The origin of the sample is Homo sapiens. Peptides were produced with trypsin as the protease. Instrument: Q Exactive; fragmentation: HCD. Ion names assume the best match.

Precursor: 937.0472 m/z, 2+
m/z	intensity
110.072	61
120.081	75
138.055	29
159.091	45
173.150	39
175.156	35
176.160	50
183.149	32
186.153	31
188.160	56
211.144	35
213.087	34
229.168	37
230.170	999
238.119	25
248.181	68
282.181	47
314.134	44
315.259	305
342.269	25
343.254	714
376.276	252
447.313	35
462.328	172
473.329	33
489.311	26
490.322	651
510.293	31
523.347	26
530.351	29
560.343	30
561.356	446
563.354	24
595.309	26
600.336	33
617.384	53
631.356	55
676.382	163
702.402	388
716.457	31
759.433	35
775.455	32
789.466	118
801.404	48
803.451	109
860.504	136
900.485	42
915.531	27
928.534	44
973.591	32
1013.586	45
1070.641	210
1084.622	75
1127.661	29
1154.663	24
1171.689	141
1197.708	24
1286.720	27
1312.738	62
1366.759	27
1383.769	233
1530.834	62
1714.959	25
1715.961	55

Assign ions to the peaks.
230.170 = tag ion, 343.254 = b1, 490.322 = b2, 561.356 = y3, 702.402 = b4, 315.259 = a1, 376.276 = y1, 1383.769 = b11, 1070.641 = y8, 462.328 = a2, 676.382 = y4, 1171.689 = y9, 860.504 = y6, 789.466 = y5, 803.451 = b5, 120.081 = Imm-F, 1084.622 = b8, 1312.738 = b10, 1530.834 = y12, 282.181 = internal PLA, 1013.586 = b7, 314.134 = internal PDT, 928.534 = precursor-NH3^2, 211.144 = internal PL, 213.087 = internal PD, 775.455 = a5, 973.591 = y7, 183.149 = internal PL-CO, 510.293 = internal PLALD, 1286.720 = y10, 595.309 = internal PDTPLA, 1197.708 = b9, 1154.663 = y9-NH3

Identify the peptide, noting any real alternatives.
[+229.1629]-LFPDTPLALDANK[+229.1629] (prob. 99%)

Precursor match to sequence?
Theory gives m/z 937.0454; the error is then +1.9 ppm.

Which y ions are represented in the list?
y1, y3, y4, y5, y6, y7, y8, y9, y10 and y12.